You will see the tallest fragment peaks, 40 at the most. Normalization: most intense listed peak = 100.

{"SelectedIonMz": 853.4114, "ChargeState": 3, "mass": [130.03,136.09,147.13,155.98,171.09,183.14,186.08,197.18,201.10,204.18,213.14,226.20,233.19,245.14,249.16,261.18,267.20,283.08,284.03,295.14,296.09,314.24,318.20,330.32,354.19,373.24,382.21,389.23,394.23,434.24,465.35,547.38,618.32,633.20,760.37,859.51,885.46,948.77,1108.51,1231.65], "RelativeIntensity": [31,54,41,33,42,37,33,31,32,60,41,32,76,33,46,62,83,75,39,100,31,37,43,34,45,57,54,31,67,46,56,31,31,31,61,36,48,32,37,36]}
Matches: none found

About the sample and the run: The sample originates from Mus musculus. The experiment used Orbitrap Fusion Lumos as its mass spectrometer. Expect fragment mass errors of up to 0.5 m/z.